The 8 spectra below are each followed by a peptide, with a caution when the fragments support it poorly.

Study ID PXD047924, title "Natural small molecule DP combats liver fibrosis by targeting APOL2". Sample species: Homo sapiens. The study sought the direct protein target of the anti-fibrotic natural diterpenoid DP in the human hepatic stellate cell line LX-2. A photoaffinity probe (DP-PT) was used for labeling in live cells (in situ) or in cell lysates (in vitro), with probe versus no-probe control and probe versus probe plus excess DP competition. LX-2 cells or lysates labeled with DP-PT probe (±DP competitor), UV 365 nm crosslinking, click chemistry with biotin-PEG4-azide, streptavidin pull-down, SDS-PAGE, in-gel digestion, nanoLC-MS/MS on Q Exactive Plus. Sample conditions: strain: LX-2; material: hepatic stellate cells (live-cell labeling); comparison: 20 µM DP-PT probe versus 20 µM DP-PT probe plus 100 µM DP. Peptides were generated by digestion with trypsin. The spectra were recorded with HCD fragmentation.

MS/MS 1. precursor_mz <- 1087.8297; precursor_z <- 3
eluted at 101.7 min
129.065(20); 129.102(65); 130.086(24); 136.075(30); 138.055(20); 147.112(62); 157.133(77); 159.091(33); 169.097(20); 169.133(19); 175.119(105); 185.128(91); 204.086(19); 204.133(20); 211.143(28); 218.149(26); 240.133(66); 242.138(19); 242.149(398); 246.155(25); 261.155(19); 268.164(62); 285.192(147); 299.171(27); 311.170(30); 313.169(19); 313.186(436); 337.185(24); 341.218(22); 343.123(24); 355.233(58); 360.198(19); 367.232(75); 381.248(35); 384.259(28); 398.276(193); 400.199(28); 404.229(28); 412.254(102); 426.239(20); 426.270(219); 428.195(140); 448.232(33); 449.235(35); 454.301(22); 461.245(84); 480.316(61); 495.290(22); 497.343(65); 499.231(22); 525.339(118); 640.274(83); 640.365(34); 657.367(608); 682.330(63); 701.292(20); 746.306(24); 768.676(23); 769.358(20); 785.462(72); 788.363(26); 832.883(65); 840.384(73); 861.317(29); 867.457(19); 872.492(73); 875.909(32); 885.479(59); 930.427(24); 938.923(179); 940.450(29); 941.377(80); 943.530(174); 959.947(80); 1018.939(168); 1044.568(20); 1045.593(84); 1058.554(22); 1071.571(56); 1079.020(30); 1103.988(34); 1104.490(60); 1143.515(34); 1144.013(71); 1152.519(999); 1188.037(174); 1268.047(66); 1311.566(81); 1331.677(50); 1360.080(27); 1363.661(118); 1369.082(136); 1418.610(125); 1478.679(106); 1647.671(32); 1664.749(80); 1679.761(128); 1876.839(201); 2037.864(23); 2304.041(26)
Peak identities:
175.119,y1 +R
246.155,y2 +A
360.198,y3 +N
461.245,y4 +T
657.367,y6 +PV
785.462,y7 +K
872.492,y8 +S
943.530,y9 +A
1058.554,y10 +D
1363.661,y12 +SW[+31.9898]
682.330,y12++
1478.679,y13 +D
1664.749,y14 +W
832.883,y14++
1876.839,y16 +PD
938.923,y16++
1018.939,y17++ +C[+57.0215]
1103.988,y19++ +GL
2304.041,y20 +P
1152.519,y20++
1188.037,y21++ +A
1268.047,y22++ +C[+57.0215]
1311.566,y23++ +S
1369.082,y24++ +D
1418.610,y25++ +V
185.128,b2 +AL
242.149,b3 +G
313.186,b4 +A
426.270,b5 +L
525.339,b6 +V
640.365,b7 +D
1143.515,y20-H2O++
1144.013,y20-NH3++
1360.080,y24-H2O++
940.450,b10-H2O
157.133,a2
285.192,a4
398.276,a5
497.343,a6
129.065,GA internal
169.097,AP internal
268.164,PGL internal
341.218,GALV internal
355.233,LGAL internal
412.254,SKPV internal
428.195,PGLC[+57.0215] internal
640.274,PGLC[+57.0215]PD internal
159.091,immonium W
1104.490,y19++ isotope
Leading candidate: ALGALVDSC[+57.0215]APGLC[+57.0215]PDWDSW[+31.9898]DASKPVTNAR 85%; alternatively none of these 15%

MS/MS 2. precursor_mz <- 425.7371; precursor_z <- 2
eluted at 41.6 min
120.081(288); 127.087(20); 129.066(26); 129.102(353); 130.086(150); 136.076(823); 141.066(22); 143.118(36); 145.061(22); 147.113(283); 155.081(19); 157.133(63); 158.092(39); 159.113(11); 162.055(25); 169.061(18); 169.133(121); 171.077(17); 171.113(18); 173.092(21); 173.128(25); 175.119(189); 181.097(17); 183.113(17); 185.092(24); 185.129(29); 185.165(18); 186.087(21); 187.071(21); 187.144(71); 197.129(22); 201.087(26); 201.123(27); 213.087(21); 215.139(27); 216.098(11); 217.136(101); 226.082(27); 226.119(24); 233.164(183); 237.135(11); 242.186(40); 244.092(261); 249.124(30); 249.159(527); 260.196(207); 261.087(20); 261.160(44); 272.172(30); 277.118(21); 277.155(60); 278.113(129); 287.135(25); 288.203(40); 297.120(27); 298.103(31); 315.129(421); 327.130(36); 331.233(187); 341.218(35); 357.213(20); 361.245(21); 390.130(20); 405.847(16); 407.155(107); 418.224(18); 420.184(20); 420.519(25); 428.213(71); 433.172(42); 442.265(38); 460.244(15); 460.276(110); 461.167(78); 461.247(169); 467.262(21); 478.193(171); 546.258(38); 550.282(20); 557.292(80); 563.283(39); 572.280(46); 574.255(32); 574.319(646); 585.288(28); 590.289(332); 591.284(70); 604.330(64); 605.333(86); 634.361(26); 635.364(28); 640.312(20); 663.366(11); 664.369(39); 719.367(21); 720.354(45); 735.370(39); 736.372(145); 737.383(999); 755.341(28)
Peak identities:
147.113,y1 +K
260.196,y2 +L
331.233,y3 +A
460.276,y4 +E
574.319,y5 +N
737.383,y6 +Y
277.155,b2 +IY
129.102,y1-H2O
130.086,y1-NH3
242.186,y2-H2O
442.265,y4-H2O
557.292,y5-NH3
719.367,y6-H2O
720.354,y6-NH3
574.255,b5-NH3
249.159,a2
157.133,AL-CO internal
173.092,EA-CO internal
185.129,AL internal
201.087,EA internal
216.098,NE-CO internal
226.082,NE-H2O internal
244.092,NE internal
278.113,YN internal
297.120,NEA-H2O internal
315.129,NEA internal
407.155,YNE internal
428.213,NEAL internal
478.193,YNEA internal
136.076,immonium Y
Leading candidate: IYNEALK 98%

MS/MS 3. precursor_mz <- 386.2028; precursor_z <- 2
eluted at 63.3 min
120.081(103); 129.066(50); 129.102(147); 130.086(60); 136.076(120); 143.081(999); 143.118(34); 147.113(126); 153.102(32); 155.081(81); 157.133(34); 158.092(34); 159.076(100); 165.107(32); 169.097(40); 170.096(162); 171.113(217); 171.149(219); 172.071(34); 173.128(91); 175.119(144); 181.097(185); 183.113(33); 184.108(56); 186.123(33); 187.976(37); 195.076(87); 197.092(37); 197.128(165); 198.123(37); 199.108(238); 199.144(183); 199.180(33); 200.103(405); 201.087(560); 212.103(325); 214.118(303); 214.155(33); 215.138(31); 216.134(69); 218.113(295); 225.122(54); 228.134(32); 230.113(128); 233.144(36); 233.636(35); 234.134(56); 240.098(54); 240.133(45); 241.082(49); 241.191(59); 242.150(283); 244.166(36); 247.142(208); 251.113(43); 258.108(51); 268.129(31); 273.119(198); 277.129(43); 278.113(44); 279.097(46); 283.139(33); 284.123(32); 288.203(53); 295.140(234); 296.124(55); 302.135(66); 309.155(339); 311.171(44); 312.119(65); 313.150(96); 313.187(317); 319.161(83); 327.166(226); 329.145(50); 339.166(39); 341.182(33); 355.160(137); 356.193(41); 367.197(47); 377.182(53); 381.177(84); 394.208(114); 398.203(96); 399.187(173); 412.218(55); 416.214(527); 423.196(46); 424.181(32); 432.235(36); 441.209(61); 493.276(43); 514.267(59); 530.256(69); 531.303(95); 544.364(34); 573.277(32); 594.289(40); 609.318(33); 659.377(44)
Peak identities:
218.113,y2 +QA
319.161,y3 +T
416.214,y4 +P
530.256,y5 +N
143.081,b1 +[+43.0058]-V
242.150,b2 +V
356.193,b3 +N
200.103,y2-H2O
201.087,y2-NH3
302.135,y3-NH3
398.203,y4-H2O
399.187,y4-NH3
339.166,b3-NH3
214.155,a2
295.140,NPT-H2O internal
309.155,PTQ-H2O internal
311.171,VNP internal
313.150,NPT internal
327.166,PTQ internal
412.218,VNPT internal
441.209,NPTQ internal
Leading candidate: [+43.0058]-VVNPTQA 90%

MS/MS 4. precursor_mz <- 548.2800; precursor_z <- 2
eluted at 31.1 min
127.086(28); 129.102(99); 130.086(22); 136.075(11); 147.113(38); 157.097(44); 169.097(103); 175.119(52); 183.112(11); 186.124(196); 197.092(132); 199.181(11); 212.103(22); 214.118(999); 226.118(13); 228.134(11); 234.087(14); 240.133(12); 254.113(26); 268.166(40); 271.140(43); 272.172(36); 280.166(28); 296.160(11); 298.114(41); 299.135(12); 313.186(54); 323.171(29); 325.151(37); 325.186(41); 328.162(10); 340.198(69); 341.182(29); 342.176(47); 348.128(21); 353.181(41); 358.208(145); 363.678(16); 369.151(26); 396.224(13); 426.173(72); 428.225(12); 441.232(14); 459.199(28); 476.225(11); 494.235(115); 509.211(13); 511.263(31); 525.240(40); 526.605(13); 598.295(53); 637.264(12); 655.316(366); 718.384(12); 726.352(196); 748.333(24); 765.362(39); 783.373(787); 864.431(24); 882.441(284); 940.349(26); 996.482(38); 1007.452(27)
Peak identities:
147.113,y1 +K
358.208,y3 +PN
511.263,y4 +H[+15.9949]
598.295,y5 +S
655.316,y6 +G
328.162,y6++
726.352,y7 +A
363.678,y7++
783.373,y8 +G
882.441,y9 +V
996.482,y10 +N
214.118,b2 +VN
313.186,b3 +V
129.102,y1-H2O
130.086,y1-NH3
340.198,y3-H2O
341.182,y3-NH3
494.235,y4-NH3
765.362,y8-H2O
864.431,y9-H2O
197.092,b2-NH3
296.160,b3-NH3
353.181,b4-NH3
186.124,a2
157.097,VG internal
212.103,PN internal
228.134,VGA internal
271.140,NVG internal
298.114,GSH[+15.9949] internal
342.176,NVGA internal
369.151,AGSH[+15.9949] internal
Leading candidate: VNVGAGSH[+15.9949]PNK 75%; alternatively none of these 25%

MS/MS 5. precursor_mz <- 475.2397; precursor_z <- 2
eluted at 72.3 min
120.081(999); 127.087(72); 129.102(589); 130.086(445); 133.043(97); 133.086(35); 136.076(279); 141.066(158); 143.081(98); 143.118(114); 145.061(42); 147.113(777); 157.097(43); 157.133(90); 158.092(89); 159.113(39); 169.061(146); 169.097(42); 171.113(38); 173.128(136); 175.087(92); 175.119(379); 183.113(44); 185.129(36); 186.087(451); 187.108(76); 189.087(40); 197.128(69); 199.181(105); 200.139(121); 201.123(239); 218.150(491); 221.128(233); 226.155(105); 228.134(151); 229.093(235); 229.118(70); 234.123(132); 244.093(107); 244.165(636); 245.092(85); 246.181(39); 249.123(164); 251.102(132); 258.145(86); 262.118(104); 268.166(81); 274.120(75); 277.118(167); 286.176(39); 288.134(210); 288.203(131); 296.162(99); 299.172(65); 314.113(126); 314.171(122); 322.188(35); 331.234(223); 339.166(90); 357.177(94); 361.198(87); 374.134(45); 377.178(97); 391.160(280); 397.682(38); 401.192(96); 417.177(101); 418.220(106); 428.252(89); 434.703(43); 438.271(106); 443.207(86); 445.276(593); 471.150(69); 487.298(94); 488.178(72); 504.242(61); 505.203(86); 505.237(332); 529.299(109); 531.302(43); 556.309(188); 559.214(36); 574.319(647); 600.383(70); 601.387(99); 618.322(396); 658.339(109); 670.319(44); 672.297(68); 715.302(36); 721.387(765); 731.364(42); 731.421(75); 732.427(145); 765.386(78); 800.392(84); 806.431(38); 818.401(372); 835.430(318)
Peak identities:
147.113,y1 +K
218.150,y2 +A
331.234,y3 +L
445.276,y4 +N
574.319,y5 +E
721.387,y6 +F
361.198,y6++
835.430,y7 +N
418.220,y7++
229.093,b2 +[+43.0058]-AN
505.203,b4 +FE
129.102,y1-H2O
130.086,y1-NH3
200.139,y2-H2O
201.123,y2-NH3
428.252,y4-NH3
556.309,y5-H2O
818.401,y7-NH3
488.178,b4-NH3
715.302,b6-NH3
157.133,LA-CO internal
185.129,LA internal
228.134,NL internal
234.123,NF-CO internal
244.093,EN internal
249.123,FE-CO internal
262.118,NF internal
277.118,FE internal
299.172,NLA internal
339.166,ENL-H2O internal
357.177,ENL internal
391.160,NFE internal
504.242,FENL internal
120.081,immonium F
Leading candidate: [+43.0058]-ANFENLAK 90%

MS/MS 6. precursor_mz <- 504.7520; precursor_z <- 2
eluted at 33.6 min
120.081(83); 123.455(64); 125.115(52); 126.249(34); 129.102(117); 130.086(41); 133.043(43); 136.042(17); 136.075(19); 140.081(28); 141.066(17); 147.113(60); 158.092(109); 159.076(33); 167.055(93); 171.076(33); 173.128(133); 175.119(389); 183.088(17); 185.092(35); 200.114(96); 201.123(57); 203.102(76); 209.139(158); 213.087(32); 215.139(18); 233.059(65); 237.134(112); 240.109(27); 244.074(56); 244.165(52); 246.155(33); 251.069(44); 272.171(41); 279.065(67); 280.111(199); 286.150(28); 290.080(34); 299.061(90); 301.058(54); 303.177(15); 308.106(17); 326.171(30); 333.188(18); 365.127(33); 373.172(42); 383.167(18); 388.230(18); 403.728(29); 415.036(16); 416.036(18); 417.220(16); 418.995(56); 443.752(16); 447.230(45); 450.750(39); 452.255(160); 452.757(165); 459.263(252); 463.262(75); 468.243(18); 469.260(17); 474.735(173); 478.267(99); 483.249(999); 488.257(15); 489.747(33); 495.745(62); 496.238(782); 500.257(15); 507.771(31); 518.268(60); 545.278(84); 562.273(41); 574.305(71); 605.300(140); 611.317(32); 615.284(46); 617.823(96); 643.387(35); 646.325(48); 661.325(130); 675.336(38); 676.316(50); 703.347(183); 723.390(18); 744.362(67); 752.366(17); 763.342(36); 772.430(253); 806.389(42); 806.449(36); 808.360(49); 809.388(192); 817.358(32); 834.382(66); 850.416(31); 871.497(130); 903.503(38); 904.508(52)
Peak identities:
175.119,y1 +R
246.155,y2 +A
333.188,y3 +S
447.230,y4 +N
518.268,y5 +A
605.300,y6 +S
752.366,y7 +F
809.388,y8 +G
200.114,b1 +[+43.0058]-R
562.273,b5
676.316,b6 +N
763.342,b7 +S
834.382,b8 +A
158.092,y1-NH3
500.257,y5-H2O
240.109,b2-NH3
373.172,b7-H2O++
817.358,b8-NH3
806.389,a8
495.745,prec-H2O++
496.238,prec-NH3++
120.081,immonium F
Leading candidate: [+43.0058]-RGFSANSAR 85%; alternatively none of these 15%

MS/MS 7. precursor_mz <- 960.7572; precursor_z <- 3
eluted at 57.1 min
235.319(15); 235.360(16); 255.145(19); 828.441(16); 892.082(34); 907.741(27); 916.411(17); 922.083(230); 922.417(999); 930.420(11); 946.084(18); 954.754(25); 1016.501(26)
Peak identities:
828.441,y7
922.083,y22+++
255.145,y2-NH3
954.754,prec-NH3+++
922.417,y22+++ isotope
Leading candidate: DPC[+57.0215]C[+57.0215]C[+57.0215]RPVTC[+57.0215]QTTVC[+57.0215]RPVTC[+57.0215]VPR at M+1 40%; alternatively DPC[+57.0215]C[+57.0215]C[+57.0215]RPVTC[+57.0215]Q[+0.9840]TTVC[+57.0215]RPVTC[+57.0215]VPR 15%; alternatively none of these 45%

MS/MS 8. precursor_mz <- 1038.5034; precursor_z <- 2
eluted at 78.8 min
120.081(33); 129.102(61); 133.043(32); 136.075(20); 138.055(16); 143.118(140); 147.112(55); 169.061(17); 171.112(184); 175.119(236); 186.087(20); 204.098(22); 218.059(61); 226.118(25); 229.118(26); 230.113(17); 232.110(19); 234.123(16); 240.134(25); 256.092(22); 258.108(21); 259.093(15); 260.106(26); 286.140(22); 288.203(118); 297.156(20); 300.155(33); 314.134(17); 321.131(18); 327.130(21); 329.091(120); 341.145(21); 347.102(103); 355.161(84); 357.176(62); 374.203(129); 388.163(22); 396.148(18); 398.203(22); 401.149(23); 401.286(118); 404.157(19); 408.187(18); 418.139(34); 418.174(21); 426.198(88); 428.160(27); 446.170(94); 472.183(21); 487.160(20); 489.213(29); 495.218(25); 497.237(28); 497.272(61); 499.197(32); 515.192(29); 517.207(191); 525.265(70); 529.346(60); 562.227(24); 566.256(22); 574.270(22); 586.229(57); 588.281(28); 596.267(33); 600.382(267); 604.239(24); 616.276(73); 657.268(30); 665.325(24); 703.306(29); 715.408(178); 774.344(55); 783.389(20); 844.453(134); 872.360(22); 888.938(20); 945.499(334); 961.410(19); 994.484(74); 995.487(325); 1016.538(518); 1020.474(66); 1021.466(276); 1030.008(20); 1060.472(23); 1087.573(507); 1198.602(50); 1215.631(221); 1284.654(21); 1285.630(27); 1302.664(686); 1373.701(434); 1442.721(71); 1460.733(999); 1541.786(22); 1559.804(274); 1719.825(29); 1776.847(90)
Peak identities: no ion series assigned
Leading candidate: none found